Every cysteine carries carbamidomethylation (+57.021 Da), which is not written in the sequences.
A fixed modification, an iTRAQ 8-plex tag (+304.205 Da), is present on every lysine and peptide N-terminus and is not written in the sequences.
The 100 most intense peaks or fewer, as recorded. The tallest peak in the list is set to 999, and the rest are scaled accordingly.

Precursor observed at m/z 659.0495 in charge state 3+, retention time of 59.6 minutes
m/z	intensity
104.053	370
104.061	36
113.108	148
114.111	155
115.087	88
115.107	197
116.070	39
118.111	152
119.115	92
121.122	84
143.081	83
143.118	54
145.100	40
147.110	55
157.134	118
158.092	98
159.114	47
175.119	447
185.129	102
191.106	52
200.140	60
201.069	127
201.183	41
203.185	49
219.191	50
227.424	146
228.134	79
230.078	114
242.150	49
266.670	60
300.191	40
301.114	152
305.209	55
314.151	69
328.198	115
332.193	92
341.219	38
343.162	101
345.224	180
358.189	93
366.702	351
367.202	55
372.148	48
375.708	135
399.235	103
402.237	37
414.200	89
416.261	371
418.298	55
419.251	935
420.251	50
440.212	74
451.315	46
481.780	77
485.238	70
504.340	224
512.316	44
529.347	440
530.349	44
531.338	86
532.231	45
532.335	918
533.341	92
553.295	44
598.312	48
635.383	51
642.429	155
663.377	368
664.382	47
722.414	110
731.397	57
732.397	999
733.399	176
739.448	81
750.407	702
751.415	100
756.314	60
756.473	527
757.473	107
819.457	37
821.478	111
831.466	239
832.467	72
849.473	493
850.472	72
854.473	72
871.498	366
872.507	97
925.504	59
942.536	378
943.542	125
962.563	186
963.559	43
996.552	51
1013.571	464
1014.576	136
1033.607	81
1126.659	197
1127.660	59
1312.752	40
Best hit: NIMSVLAADNLLAGLR - 99%
Elemental formula: C79[13C]7H151N24[15N]O25S | Monoisotopic mass: 1974.1239 Da | Error: +1.4 ppm | Explained intensity: 84% | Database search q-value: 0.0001 | Precursor neutral mass: 1974.127 Da
Explained peaks:
104.053  immonium M
113.108  reporter
114.111  reporter
115.087  internal AA-CO
115.107  reporter
118.111  reporter
119.115  reporter
121.122  reporter
143.081  internal AA
157.134  internal LA-CO
158.092  y1-NH3
175.119  y1
185.129  internal LA
200.140  internal NL-CO
228.134  internal NL
230.078  internal DN
242.150  internal LAG
300.191  internal SVL
301.114  internal ADN
328.198  y3-NH3
341.219  internal NLL
343.162  internal DNL
345.224  y3
399.235  y4-NH3
414.200  internal ADNL
416.261  y4
419.251  b1
420.251  b1 M+1
504.340  a2
512.316  y5-NH3
529.347  y5
530.349  y5 M+1
532.335  b2
533.341  b2 M+1
635.383  a3
642.429  y6
663.377  b3
664.382  b3 M+1
722.414  a4
732.397  b4-H2O
733.399  b4-H2O M+1
739.448  y7-NH3
750.407  b4
751.415  b4 M+1
756.473  y7
757.473  y7 M+1
831.466  b5-H2O
832.467  b5-H2O M+1
849.473  b5
850.472  b5 M+1
854.473  y8-NH3
871.498  y8
872.507  y8 M+1
925.504  y9-NH3
942.536  y9
943.542  y9 M+1
962.563  b6
963.559  b6 M+1
996.552  y10-NH3
1013.571  y10
1014.576  y10 M+1
1033.607  b7
1126.659  y11
1127.660  y11 M+1
1312.752  y13

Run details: The sample analysed here came from Capra hircus. Experimental condition: strain: Anhui white goat; material: ovary; itraq mix: prepubertal and pubertal ovaries. Digest: trypsin. Spectra were acquired on Q Exactive HF.